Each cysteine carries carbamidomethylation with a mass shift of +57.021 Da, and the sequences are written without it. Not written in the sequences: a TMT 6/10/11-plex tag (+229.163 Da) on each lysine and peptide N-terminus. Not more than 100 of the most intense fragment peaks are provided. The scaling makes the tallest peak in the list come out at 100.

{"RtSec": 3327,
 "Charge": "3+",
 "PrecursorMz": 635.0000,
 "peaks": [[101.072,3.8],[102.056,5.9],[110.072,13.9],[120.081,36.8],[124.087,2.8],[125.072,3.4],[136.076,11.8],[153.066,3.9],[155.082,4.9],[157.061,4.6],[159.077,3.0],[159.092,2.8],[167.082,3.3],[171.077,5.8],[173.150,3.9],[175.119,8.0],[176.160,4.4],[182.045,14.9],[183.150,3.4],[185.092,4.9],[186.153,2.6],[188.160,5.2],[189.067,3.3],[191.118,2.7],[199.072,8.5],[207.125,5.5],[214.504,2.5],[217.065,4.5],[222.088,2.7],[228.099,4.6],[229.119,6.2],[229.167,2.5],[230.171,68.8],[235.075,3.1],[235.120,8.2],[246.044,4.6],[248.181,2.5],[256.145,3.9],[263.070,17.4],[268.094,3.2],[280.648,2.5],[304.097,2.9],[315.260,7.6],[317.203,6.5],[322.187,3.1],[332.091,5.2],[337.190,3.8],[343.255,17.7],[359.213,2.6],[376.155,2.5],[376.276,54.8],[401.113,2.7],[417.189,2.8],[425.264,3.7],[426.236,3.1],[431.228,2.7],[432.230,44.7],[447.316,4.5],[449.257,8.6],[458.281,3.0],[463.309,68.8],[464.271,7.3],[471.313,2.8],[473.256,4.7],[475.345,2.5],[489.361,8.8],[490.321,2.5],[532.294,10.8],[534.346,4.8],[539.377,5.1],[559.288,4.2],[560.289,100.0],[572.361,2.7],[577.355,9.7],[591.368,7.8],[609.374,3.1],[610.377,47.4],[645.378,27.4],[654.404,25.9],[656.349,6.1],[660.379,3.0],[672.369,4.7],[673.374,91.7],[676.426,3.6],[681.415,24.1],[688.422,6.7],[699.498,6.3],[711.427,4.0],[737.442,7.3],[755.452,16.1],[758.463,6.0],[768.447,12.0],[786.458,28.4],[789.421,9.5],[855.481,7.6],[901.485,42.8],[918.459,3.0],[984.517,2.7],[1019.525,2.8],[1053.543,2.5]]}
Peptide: SDQLLDM(ox)SSAFSK
Chance of being right: 90%
Not ruled out: none close
Monoisotopic mass: 1901.9810 Da | Precursor mass error: -1.5 ppm | Bond coverage: 12 of 12 | From protein: Vesicle-associated membrane protein 5 (Vamp5, Q9Z2P8) | Location: 41-53 | Species: Mus musculus | Measured neutral mass: 1901.978 Da | Order taken from the database: none
Ions assigned: Q immonium (101.072), F immonium (120.081), internal SA (159.077), internal M(ox)S-H2O (217.065), internal LD (229.119), whole tag (230.171), internal M(ox)S (235.075), internal DM(ox) (263.070), b(1) (317.203), internal LDM(ox) (376.155), y(1) (376.276), b(2) (432.230), y(2) (463.309), a(3) (532.294), b(3) (560.289), y(3) (610.377), a(4) (645.378), b(4)-NH3 (656.349), b(4) (673.374), y(4) (681.415), a(5) (758.463), y(5) (768.447), b(5) (786.458), y(6) (855.481), b(6) (901.485), b(7)-CH4SO (984.517), y(8)-CH4SO (1053.543)

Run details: Species: Mus musculus. Sample conditions: material: skeletal muscle. Digestion enzyme: trypsin. Instrument | Q Exactive HF.